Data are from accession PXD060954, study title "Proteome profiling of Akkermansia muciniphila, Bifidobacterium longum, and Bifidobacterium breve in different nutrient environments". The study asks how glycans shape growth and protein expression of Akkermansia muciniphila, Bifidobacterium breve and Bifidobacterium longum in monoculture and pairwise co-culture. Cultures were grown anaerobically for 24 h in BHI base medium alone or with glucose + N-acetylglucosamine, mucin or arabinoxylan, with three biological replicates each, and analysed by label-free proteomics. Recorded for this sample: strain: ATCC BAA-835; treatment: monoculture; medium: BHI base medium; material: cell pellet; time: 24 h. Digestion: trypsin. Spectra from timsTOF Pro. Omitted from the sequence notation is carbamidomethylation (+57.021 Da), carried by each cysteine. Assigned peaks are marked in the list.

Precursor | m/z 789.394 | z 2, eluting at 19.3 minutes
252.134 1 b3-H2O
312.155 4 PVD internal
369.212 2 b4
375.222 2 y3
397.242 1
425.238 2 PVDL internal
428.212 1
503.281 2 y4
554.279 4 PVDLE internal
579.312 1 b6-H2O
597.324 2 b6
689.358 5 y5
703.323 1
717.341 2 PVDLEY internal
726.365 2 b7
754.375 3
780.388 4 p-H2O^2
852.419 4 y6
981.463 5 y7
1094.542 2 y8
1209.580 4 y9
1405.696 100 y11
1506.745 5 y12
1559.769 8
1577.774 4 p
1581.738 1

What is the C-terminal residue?
Lysine, symbol K.

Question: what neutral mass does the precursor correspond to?
Neutral mass: 1576.773 Da; formula: (m/z − 1.00728) × 2.

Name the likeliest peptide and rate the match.
ATPVDLEYWQVEK [99%]

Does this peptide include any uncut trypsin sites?
It has none.

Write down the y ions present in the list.
y3, y4, y5, y6, y7, y8, y9, y11 and y12.

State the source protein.
Transcription termination/antitermination protein NusG (nusG, B2UQY7), residues 176 to 188.

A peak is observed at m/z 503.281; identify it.
m/z: 503.281 | Ion: y4 | Description: the last 4 residues (QVEK), charge 1+